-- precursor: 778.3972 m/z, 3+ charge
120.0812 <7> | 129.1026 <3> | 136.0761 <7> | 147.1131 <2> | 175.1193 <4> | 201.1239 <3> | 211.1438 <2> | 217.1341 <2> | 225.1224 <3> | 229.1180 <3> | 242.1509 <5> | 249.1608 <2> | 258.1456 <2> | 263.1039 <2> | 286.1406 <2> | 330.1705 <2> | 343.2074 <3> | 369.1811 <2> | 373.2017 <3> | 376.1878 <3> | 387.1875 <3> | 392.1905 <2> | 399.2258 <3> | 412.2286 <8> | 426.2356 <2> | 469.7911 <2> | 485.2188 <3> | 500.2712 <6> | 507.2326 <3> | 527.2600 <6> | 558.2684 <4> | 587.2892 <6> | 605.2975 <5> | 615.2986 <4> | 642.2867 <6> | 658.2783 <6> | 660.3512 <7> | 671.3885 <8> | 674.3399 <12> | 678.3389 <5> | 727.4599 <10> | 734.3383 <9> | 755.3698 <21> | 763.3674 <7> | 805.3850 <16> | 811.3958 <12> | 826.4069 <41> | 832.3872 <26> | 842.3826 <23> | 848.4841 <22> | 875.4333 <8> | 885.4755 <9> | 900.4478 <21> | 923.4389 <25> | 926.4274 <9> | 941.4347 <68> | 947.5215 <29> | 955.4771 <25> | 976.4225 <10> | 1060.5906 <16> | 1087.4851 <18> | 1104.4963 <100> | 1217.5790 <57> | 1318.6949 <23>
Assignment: LQFDITDLGIIYN(deam)ALDDHQK (98%)
PTMs: deamidation on N13; Chemical formula: C105H161N25O35; Precursor error: +4.7 ppm; Explained intensity: 46%; Cleavages seen: 10 of 19; Source protein: COPI associated protein, putative (BN1205_073890, B9PKM9); Precursor neutral mass: 2332.170 Da
Fragment matches:
* 1104.4963 = y9
* 941.4347 = y8
* 1217.5790 = y10
* 826.4069 = y7
* 755.3698 = y6
* 412.2286 = y3
* 120.0812 = immonium F
* 136.0761 = immonium Y
* 642.2867 = y5
* 527.2600 = y4
* 242.1509 = b2
* 399.2258 = internal-DLGI
* 387.1875 = internal-TDLG
* 129.1026 = y1-H2O
* 201.1239 = internal-DI-CO
* 376.1878 = internal-FDI
* 229.1180 = internal-DI
* 225.1224 = b2-NH3
* 369.1811 = y6-H2O^2+
* 147.1131 = y1
* 258.1456 = y2-NH3
* 286.1406 = internal-DLG
* 263.1039 = internal-FD

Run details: Species in the dataset: Homo sapiens and Toxoplasma gondii RH. Conditions of this sample: strain: RH AP2XII-1 mAID / AP2XI-2 mAID; material: infected human foreskin fibroblast cells; genotype: AP2XII-1 and AP2XI-2 conditional double knockdown (auxin-inducible degron); treatment: indole-3-acetic acid (AP2 depletion); time: 48 h; medium: DMEM with 10% fetal bovine serum. Protease for the digest: trypsin. Acquisition instrument: Q Exactive HF.